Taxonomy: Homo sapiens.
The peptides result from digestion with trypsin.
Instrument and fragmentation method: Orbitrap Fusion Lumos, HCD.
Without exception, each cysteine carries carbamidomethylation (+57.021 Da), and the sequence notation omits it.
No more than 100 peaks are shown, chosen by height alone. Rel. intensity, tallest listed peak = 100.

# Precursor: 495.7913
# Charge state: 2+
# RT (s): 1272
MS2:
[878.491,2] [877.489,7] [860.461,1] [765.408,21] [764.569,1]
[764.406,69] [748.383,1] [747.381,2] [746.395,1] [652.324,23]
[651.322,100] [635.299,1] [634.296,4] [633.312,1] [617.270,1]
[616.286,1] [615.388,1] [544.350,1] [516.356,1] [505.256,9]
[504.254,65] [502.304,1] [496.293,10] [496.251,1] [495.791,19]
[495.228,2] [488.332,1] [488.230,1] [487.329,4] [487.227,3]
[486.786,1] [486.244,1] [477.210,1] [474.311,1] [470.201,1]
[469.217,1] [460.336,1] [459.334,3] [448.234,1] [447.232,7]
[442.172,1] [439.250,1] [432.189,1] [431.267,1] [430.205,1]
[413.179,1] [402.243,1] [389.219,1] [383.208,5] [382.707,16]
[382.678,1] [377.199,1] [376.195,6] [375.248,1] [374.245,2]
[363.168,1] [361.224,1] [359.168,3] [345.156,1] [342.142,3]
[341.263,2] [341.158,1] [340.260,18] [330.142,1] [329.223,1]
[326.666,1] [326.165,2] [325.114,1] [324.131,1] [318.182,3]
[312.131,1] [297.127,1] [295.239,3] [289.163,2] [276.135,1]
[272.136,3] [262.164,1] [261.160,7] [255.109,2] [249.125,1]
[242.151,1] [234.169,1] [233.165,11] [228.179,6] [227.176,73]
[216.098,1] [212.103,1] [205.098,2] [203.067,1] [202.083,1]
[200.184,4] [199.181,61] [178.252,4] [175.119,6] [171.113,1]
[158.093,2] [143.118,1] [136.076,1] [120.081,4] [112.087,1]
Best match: LLSLGM[Oxidation]KGR (0.35)
Measured neutral mass: 989.568 Da
Annotation: {"112.087": "imm(R-NH3)", "143.118": "internal LG-CO", "158.093": "y_1-NH3", "171.113": "internal LG", "175.119": "y_1", "199.181": "a_2", "200.184": "a_2 iso1", "227.176": "b_2", "228.179": "b_2 iso1", "276.135": "internal M[Oxidation]K", "382.707": "y_7++", "383.208": "y_7++ iso1", "439.250": "y_8++", "486.786": "p-H2O++", "495.791": "p++", "496.293": "p++ iso1", "746.395": "y_7-H2O", "747.381": "y_7-NH3", "748.383": "y_7-NH3 iso1", "764.406": "y_7", "765.408": "y_7 iso1", "860.461": "y_8-NH3", "877.489": "y_8", "878.491": "y_8 iso1"}